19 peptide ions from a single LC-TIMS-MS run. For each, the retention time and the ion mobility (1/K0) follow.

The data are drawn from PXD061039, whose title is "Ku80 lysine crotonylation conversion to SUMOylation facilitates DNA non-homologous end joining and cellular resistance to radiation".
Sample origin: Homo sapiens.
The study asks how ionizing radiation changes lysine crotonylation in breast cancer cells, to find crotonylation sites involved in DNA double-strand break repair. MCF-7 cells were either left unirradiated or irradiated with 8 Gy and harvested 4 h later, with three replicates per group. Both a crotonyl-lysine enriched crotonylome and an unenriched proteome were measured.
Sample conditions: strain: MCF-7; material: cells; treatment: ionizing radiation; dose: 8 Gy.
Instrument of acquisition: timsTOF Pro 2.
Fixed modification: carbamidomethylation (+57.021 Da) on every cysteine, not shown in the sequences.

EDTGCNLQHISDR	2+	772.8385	8.7	1.023
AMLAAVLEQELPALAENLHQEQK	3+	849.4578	79.9	1.124
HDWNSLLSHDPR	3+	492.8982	22.4	0.807
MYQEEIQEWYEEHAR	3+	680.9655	45.2	0.940
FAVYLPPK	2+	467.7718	34.4	0.820
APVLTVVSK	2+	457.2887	20.2	0.815
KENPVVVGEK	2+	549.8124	3.5	0.861
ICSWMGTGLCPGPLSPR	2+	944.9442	57.0	1.135
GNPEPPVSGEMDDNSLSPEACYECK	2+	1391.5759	39.4	1.322
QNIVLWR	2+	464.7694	33.3	0.815
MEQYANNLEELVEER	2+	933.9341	55.2	1.128
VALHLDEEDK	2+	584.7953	12.8	0.927
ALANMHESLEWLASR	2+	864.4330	50.4	1.122
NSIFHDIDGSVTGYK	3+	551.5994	37.4	0.794
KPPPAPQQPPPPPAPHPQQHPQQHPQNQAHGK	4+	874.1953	5.7	1.047
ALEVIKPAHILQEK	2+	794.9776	28.0	1.091
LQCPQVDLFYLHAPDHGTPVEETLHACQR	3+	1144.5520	53.0	1.138
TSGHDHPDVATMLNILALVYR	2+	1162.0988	81.6	1.273
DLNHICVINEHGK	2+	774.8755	15.2	1.021